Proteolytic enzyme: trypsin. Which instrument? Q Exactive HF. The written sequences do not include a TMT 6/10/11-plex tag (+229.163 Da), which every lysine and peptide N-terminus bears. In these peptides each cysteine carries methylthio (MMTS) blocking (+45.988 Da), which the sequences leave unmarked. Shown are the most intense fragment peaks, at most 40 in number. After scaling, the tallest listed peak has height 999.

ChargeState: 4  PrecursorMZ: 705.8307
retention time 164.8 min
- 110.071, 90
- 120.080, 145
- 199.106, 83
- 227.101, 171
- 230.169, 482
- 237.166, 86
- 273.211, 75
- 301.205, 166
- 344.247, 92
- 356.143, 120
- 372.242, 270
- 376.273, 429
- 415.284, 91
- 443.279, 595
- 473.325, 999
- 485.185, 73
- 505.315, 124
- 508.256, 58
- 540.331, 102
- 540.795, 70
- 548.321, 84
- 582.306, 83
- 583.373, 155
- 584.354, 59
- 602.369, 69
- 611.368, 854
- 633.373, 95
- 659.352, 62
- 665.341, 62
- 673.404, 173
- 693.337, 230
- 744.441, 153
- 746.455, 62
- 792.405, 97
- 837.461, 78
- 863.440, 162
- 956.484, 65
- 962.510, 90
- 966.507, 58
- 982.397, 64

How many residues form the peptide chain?
Peptide length = 22 residues.

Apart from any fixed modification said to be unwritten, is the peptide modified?
Yes, the following: oxidation on M10.

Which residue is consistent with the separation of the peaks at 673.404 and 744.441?
Peak-to-peak difference 71.037; matches alanine (A), residue mass 71.037.

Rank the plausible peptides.
  AAAPAPEEEM(+15.99)DECEQALAAEPK (confident)

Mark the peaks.
internal PE-CO at 199.106; internal PE at 227.101; intact tag at 230.169; y_2++ at 237.166; a_1 at 273.211; b_1 at 301.205; a_2 at 344.247; internal PEE at 356.143; b_2 at 372.242; y_1 at 376.273; a_3 at 415.284; b_3 at 443.279; y_2 at 473.325; internal PEEE at 485.185; b_4 at 540.331; a_5 at 583.373; y_3-H2O at 584.354; y_3 at 602.369; b_5 at 611.368; y_4 at 673.404; y_5 at 744.441; b_7 at 837.461; b_8 at 966.507
Likely co-fragmented peptide: YDGQVAVFGSDLQEK/3 at m/z 705.37, with y_2 at 505.315; b_2 at 508.256; y_3 at 633.373; b_4 at 693.337; y_4 at 746.455; b_5 at 792.405; b_6 at 863.440; b_7 at 962.510